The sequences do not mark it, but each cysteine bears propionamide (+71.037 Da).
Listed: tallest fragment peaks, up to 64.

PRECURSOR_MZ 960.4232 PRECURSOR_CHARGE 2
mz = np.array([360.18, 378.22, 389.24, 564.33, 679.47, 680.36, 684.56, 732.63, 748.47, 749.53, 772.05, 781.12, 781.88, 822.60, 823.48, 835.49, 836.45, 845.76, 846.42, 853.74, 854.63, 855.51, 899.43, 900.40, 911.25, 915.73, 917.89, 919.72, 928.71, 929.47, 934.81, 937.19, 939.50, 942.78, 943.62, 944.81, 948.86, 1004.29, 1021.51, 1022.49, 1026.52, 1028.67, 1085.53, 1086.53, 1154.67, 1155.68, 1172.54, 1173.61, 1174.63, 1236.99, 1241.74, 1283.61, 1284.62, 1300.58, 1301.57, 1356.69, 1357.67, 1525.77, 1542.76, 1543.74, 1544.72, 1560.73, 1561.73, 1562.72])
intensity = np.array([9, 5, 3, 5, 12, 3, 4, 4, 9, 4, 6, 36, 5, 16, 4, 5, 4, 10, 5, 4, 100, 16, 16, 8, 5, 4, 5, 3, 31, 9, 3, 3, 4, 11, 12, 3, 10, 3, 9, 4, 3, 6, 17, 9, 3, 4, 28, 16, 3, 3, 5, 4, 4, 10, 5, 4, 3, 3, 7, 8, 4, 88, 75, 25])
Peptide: VLM[Oxidation]PYQSGEGYDWSSGK
Estimated confidence: very strong
Not ruled out: none found
Modifications: oxidation on M3; Chemical formula: C85H122N20O29S; Share of listed intensity explained: 68%; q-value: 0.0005; Neutral mass: 1918.832 Da
Assigned peaks:
| m/z | ion |
|---|---|
| 360.18 | b3 |
| 378.22 | y4 |
| 564.33 | y5 |
| 679.47 | y6 |
| 680.36 | y6 iso1 |
| 748.47 | b6 |
| 749.53 | b6 iso1 |
| 781.12 | y14++ |
| 835.49 | b7 |
| 854.63 | y15++ |
| 899.43 | y8 |
| 900.40 | y8 iso1 |
| 1021.51 | b9 |
| 1022.49 | b9 iso1 |
| 1085.53 | y10 |
| 1086.53 | y10 iso1 |
| 1154.67 | y11-H2O |
| 1172.54 | y11 |
| 1173.61 | y11 iso1 |
| 1241.74 | b11 |
| 1283.61 | y12-NH3 |
| 1284.62 | y12-NH3 iso1 |
| 1300.58 | y12 |
| 1301.57 | y12 iso1 |
| 1356.69 | b12 |
| 1357.67 | b12 iso1 |
| 1525.77 | b13-NH3 |
| 1543.74 | y14-NH3 |
| 1544.72 | y14-NH3 iso1 |
| 1560.73 | y14 |
| 1561.73 | y14 iso1 |

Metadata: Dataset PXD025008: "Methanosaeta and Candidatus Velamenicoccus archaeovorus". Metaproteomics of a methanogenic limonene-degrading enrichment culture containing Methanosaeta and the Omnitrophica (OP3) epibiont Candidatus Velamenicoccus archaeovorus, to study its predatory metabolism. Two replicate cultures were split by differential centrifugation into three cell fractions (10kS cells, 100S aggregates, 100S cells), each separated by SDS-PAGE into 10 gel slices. Proteins were subjected to digestion with trypsin. Mass spectrometer LTQ Orbitrap Velos, fragmentation CID. Fragment masses are of low resolution, good to about 0.5 m/z.